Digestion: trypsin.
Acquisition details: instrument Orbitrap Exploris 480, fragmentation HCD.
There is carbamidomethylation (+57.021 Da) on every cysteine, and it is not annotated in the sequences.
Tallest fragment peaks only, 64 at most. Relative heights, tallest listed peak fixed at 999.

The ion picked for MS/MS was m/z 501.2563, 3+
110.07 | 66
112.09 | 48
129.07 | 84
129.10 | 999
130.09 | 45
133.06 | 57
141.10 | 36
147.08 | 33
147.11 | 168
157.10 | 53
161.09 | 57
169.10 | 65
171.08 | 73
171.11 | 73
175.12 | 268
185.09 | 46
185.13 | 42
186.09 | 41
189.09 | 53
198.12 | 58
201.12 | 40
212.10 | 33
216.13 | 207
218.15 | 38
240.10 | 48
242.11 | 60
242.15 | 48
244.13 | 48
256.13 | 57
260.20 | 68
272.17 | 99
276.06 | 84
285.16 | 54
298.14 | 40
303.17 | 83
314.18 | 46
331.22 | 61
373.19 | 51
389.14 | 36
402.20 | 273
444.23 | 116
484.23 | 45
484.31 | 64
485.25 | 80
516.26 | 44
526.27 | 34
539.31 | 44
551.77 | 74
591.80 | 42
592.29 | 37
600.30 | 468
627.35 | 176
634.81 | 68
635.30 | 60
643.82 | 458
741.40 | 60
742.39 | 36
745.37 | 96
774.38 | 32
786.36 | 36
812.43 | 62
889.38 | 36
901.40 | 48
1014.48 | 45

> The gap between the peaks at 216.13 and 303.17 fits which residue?
The gap comes to 87.04. The residue that fits is serine (S), residue mass 87.03.

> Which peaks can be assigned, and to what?
175.12 (y1 +R); 331.22 (y2 +R); 402.20 (y6^2); 516.26 (y8^2 +LD); 551.77 (y9^2 +A); 600.30 (y10^2 +P); 643.82 (y11^2 +S); 216.13 (b2 +SK); 303.17 (b3 +S); 539.31 (y4-17); 901.40 (y7-17); 1014.48 (y8-17); 634.81 (y11-18^2); 635.30 (y11-17^2); 198.12 (b2-18); 256.13 (int. SPA); 112.09 (R-17 immonium)

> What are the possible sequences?
* SKSPALDSCPQRR (99%)